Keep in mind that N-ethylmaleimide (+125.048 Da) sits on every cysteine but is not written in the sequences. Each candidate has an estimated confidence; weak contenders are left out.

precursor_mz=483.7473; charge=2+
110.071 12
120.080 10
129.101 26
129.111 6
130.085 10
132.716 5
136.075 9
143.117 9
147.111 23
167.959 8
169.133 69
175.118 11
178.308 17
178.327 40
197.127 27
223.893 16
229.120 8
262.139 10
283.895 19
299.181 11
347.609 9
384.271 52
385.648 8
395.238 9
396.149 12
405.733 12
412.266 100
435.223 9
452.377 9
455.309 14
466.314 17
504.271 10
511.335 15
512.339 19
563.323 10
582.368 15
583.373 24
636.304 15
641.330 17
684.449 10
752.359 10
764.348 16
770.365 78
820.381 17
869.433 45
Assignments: 147.111 y1 +K, 262.139 y2 +D, 504.271 y4 +EI, 641.330 y5 +H, 770.365 y6 +E, 869.433 y7 +V, 435.223 y7++, 197.127 b2 +PV, 820.381 b7, 129.101 y1-H2O, 130.085 y1-NH3, 752.359 y6-H2O, 169.133 a2, 396.149 internal EHE, 110.071 H immonium
Best match: PVEHEIDK
Certainty: 0.99
Modifications: none
Theoretical neutral mass: 965.4818 Da
Error: -1.8 ppm
Backbone bonds with an ion: 6 of 7
Measured neutral mass: 965.480 Da
Specificity: one end was not made by the enzyme

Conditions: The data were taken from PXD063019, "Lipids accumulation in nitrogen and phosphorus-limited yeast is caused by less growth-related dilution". Organisms in this study: Yarrowia lipolytica and Rhodotorula toruloides. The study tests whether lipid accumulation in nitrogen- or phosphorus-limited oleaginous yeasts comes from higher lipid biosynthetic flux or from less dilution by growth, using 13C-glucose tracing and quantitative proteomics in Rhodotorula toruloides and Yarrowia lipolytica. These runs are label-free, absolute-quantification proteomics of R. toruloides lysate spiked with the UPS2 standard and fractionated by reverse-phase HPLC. Digestion: trypsin. Fragmentation was done with HCD.